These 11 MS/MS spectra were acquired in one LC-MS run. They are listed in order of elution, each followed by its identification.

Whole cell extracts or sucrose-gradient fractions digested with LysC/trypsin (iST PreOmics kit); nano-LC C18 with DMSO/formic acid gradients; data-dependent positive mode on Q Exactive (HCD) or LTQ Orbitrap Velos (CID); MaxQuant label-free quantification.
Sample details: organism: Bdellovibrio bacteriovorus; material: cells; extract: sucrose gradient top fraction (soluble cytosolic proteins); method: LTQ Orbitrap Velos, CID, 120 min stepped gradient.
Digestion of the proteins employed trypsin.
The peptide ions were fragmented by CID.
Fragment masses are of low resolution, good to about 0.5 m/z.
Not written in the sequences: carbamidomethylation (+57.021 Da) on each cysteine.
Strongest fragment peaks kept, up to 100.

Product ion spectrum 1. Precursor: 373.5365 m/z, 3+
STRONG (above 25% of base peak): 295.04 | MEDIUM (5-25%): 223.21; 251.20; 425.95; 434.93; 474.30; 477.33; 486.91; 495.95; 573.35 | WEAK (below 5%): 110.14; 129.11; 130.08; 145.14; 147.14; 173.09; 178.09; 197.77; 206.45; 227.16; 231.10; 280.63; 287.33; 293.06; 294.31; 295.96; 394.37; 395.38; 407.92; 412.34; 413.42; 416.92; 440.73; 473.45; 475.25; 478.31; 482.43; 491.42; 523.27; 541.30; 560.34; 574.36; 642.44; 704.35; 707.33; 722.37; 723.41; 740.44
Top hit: HLPETEHKK (confident)
Peaks accounted for: 223.21 (a2); 251.20 (b2); 394.37 (y3-H2O); 412.34 (y3); 413.42 (y3 13C); 425.95 (y7-H2O 2+); 434.93 (y7 2+); 477.33 (b4); 478.31 (b4 13C); 486.91 (b8 2+); 491.42 (y8 2+); 541.30 (y4); 642.44 (y5)

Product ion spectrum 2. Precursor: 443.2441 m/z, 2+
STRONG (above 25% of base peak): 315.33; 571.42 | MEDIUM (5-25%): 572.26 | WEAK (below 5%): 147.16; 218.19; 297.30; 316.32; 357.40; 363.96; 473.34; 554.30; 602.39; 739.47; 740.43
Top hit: RGEIDPAK (probable)
Peaks accounted for: 147.16 (y1); 218.19 (y2); 297.30 (y3-H2O); 315.33 (y3); 554.30 (b5-NH3); 571.42 (b5); 572.26 (b5 13C); 739.47 (b7); 740.43 (b7 13C)

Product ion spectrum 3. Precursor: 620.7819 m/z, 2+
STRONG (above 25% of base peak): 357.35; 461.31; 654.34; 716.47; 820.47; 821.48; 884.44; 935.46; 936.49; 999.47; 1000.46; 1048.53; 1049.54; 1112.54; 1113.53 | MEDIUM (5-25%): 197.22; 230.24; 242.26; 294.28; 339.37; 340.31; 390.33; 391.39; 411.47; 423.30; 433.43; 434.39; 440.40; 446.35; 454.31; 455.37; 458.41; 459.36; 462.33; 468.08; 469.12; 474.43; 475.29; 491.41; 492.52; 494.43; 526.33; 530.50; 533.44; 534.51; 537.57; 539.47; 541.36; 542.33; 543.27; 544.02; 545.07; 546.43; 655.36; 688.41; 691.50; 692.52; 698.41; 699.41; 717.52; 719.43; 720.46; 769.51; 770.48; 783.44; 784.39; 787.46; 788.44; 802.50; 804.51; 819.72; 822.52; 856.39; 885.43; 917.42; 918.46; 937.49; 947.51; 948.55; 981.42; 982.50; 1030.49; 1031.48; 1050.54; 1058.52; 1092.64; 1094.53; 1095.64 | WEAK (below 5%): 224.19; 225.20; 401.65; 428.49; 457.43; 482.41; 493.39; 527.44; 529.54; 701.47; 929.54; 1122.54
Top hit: KLDTEEACM[Oxidation]K (confident)
Peaks accounted for: 224.19 (b2-H2O); 225.20 (b2-NH3); 242.26 (b2); 294.28 (y2); 339.37 (b3-H2O); 340.31 (b3-NH3); 357.35 (b3); 440.40 (b4-H2O); 454.31 (y3); 458.41 (b4); 491.41 (y8-H2O 2+); 654.34 (y5); 655.36 (y5 13C); 688.41 (a6); 698.41 (b6-H2O); 699.41 (b6-NH3); 716.47 (b6); 717.52 (b6 13C); 769.51 (b7-H2O); 770.48 (b7-NH3); 783.44 (y6); 784.39 (y6 13C); 787.46 (b7); 788.44 (b7 13C); 884.44 (y7); 885.43 (y7 13C); 929.54 (b8-H2O); 947.51 (b8); 948.55 (b8 13C); 981.42 (y8-H2O); 982.50 (y8-NH3); 999.47 (y8); 1000.46 (y8 13C); 1094.53 (b9); 1095.64 (b9 13C); 1112.54 (y9); 1113.53 (y9 13C)

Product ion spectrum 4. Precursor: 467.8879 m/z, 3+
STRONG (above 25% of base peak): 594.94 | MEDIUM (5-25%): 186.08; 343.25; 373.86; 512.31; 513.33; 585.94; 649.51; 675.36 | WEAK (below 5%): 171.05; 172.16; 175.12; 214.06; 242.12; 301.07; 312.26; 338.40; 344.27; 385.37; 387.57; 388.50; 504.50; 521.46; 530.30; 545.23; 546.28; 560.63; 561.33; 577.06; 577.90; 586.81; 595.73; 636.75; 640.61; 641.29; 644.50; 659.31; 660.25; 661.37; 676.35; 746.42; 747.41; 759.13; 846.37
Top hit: NVYHTQNSDPAR (confident)
Peaks accounted for: 175.12 (y1); 186.08 (a2); 214.06 (b2); 343.25 (y3); 530.30 (b9 2+); 545.23 (y5); 546.28 (y5 13C); 585.94 (y10-H2O 2+); 594.94 (y10 2+); 644.50 (y11 2+); 659.31 (y6); 660.25 (y6 13C)

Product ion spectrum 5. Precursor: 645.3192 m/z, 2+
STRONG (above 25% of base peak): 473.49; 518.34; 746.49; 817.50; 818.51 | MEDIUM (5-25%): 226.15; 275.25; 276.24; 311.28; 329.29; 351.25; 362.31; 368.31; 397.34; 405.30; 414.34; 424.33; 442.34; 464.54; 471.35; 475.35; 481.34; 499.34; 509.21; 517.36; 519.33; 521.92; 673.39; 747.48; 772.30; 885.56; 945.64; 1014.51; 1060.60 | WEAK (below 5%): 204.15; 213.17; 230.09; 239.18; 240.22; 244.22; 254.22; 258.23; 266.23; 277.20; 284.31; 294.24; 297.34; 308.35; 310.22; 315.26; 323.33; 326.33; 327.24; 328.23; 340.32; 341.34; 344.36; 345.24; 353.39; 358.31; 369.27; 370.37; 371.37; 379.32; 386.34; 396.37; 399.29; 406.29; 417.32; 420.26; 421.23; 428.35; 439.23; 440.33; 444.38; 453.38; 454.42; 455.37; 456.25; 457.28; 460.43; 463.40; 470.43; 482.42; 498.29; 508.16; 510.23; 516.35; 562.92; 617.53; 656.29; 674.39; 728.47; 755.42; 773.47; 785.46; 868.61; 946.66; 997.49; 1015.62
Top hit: NDDKAEVIETR (confident)
Peaks accounted for: 213.17 (b2-NH3); 230.09 (b2); 258.23 (y2-H2O); 276.24 (y2); 327.24 (b3-H2O); 345.24 (b3); 405.30 (y3); 406.29 (y3 13C); 456.25 (b4-NH3); 473.49 (y8 2+); 518.34 (y4); 519.33 (y4 13C); 656.29 (b6-NH3); 673.39 (b6); 674.39 (b6 13C); 728.47 (y6-H2O); 746.49 (y6); 747.48 (y6 13C); 755.42 (b7-NH3); 817.50 (y7); 818.51 (y7 13C); 885.56 (b8); 945.64 (y8); 946.66 (y8 13C); 997.49 (b9-NH3); 1014.51 (b9); 1015.62 (b9 13C); 1060.60 (y9)

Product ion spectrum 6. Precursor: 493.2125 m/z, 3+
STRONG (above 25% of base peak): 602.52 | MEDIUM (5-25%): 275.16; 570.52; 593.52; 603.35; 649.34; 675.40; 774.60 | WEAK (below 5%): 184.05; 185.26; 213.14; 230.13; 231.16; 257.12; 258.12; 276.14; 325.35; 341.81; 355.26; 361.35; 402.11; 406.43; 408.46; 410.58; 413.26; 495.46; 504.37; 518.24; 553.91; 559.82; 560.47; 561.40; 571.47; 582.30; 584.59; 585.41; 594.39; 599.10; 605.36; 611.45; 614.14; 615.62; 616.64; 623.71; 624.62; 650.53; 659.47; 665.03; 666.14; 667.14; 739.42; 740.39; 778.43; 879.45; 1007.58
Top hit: CNPVQTEMM[Oxidation]SHK (probable); alternatively CNPVQTEM[Oxidation]MSHK (unlikely)
The peaks do not settle the modification site.
Peaks accounted for under the best match: 258.12 (b2-NH3); 275.16 (b2); 325.35 (y5 2+); 402.11 (y10 3+); 406.43 (b7-H2O 2+); 495.46 (y8-H2O 2+); 553.91 (y9 2+); 593.52 (y10-H2O 2+); 602.52 (y10 2+); 649.34 (y5); 650.53 (y5 13C); 659.47 (y11 2+); 879.45 (y7)

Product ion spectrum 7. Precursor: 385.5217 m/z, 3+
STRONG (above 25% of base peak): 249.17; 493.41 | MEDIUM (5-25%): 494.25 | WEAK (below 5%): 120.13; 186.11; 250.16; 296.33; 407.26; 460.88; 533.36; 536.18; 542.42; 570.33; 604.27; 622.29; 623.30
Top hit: AYRDLEMEK (probable)
Peaks accounted for: 407.26 (y3); 460.88 (y7 2+); 536.18 (y4); 542.42 (y8 2+)

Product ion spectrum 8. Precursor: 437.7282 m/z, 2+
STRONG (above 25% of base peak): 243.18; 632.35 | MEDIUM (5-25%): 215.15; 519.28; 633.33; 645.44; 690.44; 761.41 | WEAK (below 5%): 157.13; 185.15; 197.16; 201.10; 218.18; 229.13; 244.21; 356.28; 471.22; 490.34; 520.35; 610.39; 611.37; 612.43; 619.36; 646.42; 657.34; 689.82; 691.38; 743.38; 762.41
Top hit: IEIDGEAK (confident)
Peaks accounted for: 215.15 (a2); 218.18 (y2); 243.18 (b2); 356.28 (b3); 519.28 (y5); 520.35 (y5 13C); 632.35 (y6); 633.33 (y6 13C); 657.34 (b6); 743.38 (y7-H2O); 761.41 (y7); 762.41 (y7 13C)

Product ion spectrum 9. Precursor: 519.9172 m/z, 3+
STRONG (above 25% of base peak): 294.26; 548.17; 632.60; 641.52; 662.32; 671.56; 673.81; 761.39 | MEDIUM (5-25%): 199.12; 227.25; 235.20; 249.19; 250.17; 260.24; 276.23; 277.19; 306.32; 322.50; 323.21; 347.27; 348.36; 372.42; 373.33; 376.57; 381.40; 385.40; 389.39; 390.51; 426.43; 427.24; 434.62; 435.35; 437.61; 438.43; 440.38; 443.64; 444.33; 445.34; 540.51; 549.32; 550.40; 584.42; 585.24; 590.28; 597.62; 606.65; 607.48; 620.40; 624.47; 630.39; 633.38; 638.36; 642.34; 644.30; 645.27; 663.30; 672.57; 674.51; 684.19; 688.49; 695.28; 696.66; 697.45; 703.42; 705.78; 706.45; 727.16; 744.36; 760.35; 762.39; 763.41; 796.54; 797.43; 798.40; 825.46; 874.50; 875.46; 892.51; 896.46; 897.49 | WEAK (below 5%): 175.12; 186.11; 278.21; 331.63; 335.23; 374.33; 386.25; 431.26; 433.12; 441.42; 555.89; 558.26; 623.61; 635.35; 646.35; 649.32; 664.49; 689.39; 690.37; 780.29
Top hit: FENGHVLVNSNGDR (confident)
Peaks accounted for: 175.12 (y1); 249.19 (a2); 277.19 (b2); 347.27 (y3); 548.17 (y5); 555.89 (y10 2+); 584.42 (y11 2+); 585.24 (b5); 606.65 (b11 2+); 641.52 (y12 2+); 644.30 (y6-H2O); 645.27 (y6-NH3); 646.35 (y6-NH3 13C); 662.32 (y6); 663.30 (y6 13C); 705.78 (y13 2+); 744.36 (y7-NH3); 761.39 (y7); 762.39 (y7 13C); 797.43 (b7); 798.40 (b7 13C); 874.50 (y8); 875.46 (y8 13C); 896.46 (b8); 897.49 (b8 13C)

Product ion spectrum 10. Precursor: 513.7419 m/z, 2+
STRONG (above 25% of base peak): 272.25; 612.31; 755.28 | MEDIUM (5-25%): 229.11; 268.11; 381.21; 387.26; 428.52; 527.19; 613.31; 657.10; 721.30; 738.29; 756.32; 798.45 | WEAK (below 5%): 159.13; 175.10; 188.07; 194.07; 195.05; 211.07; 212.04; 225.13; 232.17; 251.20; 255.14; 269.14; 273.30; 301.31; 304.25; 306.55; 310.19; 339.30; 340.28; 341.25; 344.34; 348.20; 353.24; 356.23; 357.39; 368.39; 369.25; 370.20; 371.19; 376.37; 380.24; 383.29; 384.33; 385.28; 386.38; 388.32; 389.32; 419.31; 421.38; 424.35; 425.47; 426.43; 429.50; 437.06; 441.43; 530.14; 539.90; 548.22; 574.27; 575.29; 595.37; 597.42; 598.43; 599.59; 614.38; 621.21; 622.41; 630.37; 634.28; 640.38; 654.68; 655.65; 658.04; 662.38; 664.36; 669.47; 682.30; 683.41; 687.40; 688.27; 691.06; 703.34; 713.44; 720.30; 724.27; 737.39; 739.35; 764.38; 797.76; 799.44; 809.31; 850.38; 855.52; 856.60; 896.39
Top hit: NNWPQDPR (confident)
Peaks accounted for: 159.13 (imm. W); 175.10 (y1); 211.07 (b2-H2O); 212.04 (b2-NH3); 229.11 (b2); 272.25 (y2); 370.20 (y3-NH3); 371.19 (y3-NH3 13C); 612.31 (y5); 613.31 (y5 13C); 737.39 (b6-H2O); 738.29 (b6-NH3); 739.35 (b6-NH3 13C); 755.28 (b6); 756.32 (b6 13C); 798.45 (y6); 799.44 (y6 13C)

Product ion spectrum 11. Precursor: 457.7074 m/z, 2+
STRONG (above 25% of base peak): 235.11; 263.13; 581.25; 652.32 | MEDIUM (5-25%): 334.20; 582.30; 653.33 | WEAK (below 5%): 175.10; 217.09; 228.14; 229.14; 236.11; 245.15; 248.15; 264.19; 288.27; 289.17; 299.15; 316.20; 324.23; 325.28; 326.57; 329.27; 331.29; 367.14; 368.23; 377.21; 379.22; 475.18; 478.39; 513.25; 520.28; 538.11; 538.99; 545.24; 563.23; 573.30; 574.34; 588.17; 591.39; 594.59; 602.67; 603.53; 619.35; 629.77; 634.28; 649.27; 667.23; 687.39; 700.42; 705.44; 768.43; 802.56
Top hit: DFAWM[Oxidation]TK (confident)
Peaks accounted for: 235.11 (a2); 245.15 (b2-H2O); 248.15 (y2); 263.13 (b2); 316.20 (b3-H2O); 334.20 (b3); 520.28 (b4); 563.23 (y4-H2O); 581.25 (y4); 582.30 (y4 13C); 634.28 (y5-H2O); 652.32 (y5); 653.33 (y5 13C)